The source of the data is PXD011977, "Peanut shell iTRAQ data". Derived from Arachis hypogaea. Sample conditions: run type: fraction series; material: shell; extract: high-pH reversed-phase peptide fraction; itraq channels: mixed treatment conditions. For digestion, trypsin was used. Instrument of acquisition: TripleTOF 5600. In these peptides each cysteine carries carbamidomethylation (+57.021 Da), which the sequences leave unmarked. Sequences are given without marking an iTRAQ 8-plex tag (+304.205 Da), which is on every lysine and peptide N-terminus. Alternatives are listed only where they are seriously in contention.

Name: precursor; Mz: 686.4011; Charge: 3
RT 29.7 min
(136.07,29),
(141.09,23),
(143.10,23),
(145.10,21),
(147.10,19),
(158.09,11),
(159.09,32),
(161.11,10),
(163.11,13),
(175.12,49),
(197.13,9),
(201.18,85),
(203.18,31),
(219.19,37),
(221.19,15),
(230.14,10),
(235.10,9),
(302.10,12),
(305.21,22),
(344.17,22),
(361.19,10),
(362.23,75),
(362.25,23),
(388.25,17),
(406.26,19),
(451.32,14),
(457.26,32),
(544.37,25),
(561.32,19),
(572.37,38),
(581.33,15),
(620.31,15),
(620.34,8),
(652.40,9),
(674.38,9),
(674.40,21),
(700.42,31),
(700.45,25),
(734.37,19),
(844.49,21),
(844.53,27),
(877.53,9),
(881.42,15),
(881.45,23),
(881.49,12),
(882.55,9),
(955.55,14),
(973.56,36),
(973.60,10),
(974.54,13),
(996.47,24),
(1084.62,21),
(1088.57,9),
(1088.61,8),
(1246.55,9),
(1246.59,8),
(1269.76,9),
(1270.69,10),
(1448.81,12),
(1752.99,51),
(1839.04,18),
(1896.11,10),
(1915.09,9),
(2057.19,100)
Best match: TMKDEGIISLWR
Chance of being right: 99%
Competing matches: none in contention
Mods: only the fixed ones | Monoisotopic mass: 2056.1601 Da | Share of listed intensity explained: 23% | Cleavages seen: 9 of 11 | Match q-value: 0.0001 | Observed mass: 2056.181 Da
Labelled peaks: y1 (175.12), y8 (973.56), y3-NH3 (457.26), y2-NH3 (344.17), intact tag (305.21), y5 (674.40), b4 (1084.62), y7 (844.49), b1 (406.26), y4 (561.32), y8-H2O (955.55), int. DEG (302.10), y2 (361.19), b6 (1270.69), y9 (1088.57)